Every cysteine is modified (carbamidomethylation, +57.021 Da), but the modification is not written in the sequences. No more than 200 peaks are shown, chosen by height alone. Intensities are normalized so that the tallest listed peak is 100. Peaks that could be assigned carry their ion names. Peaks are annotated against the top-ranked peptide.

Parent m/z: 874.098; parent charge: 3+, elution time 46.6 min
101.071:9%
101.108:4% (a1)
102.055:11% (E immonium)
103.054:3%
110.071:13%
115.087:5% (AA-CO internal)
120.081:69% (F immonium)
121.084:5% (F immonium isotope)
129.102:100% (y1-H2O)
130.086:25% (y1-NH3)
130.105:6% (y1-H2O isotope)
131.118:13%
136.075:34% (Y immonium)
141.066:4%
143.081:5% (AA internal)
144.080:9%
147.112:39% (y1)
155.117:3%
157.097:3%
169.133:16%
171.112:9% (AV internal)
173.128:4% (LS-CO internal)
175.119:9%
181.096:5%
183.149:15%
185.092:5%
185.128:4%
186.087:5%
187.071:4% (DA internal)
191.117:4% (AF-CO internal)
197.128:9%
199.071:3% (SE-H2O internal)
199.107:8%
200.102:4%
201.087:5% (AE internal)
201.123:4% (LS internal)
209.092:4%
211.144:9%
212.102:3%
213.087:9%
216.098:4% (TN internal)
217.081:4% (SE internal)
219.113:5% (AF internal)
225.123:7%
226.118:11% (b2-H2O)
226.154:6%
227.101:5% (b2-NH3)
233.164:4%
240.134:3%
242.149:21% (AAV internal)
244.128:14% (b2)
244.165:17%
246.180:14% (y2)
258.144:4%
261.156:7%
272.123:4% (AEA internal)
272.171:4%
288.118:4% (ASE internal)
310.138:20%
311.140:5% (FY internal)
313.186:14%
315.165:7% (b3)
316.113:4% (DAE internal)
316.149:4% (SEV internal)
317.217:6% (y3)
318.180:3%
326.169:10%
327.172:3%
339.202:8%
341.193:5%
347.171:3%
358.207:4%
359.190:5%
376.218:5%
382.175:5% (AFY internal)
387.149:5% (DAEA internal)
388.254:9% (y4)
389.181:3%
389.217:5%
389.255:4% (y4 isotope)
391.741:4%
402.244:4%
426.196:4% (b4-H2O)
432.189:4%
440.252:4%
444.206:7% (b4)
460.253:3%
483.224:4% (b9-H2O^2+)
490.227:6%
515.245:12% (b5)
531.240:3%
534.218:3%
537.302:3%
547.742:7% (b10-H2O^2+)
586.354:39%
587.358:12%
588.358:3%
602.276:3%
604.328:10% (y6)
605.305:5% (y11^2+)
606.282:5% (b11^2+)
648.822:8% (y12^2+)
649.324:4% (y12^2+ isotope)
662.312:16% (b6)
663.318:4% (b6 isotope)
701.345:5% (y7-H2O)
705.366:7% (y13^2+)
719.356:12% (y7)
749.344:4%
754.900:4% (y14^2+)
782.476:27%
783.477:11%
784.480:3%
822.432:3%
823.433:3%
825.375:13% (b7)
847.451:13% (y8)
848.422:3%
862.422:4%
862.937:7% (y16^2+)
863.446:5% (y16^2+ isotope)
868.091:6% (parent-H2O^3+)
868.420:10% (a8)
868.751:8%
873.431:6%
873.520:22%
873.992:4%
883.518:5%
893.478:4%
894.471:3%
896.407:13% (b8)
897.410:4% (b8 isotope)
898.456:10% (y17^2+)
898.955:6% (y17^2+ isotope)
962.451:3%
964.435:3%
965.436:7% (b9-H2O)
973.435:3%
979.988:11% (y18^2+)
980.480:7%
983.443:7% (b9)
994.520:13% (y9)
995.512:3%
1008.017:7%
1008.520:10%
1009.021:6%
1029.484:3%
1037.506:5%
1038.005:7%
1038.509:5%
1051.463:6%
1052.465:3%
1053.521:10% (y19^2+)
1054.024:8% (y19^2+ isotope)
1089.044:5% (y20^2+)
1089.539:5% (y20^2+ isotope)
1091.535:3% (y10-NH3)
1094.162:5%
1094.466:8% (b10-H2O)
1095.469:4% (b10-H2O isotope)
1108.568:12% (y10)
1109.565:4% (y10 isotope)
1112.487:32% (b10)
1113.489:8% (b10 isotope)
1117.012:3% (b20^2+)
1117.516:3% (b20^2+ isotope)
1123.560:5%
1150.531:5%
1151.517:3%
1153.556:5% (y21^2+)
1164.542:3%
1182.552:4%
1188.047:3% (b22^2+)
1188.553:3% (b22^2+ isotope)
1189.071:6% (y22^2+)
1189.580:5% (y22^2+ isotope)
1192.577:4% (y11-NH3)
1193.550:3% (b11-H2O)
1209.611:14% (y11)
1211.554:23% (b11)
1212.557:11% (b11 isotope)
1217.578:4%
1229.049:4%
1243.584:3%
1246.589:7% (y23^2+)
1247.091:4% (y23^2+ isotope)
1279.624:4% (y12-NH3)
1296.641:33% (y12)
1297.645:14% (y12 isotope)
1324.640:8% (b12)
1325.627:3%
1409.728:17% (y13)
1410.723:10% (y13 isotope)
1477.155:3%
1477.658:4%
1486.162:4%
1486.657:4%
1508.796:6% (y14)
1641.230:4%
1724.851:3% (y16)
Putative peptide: KDAEAFYASEVLSTNFKDSEAAVK - 99%
Modifications: none
Formula: C116H178N28O41
Theoretical neutral mass: 2619.2704 Da
Matched intensity: 61%

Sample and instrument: Cleaved with trypsin. Spectra from Q Exactive HF-X.